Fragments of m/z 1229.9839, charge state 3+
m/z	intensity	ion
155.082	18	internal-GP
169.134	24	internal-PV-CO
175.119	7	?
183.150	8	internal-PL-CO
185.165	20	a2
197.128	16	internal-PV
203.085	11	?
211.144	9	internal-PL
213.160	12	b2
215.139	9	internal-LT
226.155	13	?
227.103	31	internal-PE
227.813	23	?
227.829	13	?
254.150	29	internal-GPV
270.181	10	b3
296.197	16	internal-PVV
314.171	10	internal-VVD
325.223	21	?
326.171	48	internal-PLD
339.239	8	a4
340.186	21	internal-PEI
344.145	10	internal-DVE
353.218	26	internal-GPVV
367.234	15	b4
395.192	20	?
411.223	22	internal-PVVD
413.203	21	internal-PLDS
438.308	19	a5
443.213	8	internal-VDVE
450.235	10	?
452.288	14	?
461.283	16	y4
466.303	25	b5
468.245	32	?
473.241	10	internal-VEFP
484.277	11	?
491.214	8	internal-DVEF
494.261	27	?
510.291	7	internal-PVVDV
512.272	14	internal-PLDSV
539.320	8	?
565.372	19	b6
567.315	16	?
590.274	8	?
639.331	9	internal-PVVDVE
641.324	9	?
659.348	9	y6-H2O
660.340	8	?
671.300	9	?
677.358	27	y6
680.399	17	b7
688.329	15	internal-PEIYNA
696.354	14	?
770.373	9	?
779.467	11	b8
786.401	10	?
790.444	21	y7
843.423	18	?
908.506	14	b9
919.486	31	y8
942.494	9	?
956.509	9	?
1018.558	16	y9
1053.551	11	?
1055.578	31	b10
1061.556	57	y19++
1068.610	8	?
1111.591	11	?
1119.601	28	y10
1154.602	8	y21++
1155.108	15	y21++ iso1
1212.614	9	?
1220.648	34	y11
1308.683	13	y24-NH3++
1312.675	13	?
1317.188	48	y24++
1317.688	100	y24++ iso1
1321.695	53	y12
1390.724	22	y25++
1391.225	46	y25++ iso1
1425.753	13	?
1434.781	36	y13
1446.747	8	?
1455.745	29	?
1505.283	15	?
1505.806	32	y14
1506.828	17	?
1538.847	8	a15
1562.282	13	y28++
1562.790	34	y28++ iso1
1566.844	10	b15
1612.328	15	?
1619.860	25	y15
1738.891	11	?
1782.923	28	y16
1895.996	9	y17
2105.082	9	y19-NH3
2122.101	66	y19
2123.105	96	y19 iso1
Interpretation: VIGPVVDVEFPLDSVPEIYNALTTTVELSEGTRK - secure
Theoretical neutral mass: 3686.9295 Da
Precursor mass error: +0.1 ppm
Intensity explained: 75%
Backbone bonds with an ion: 24 of 33

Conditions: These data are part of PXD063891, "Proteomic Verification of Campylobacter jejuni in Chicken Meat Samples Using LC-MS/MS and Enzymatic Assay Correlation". Colonies lysed in urea or SDS loading buffer with heat, short SDS-PAGE stacking into one band, in-gel trypsin digestion, desalting; nanoLC C18 20-min gradient, Orbitrap Exploris 240 positive mode DDA. Peptides were generated by digestion with trypsin. Instrument used: Orbitrap Exploris 240.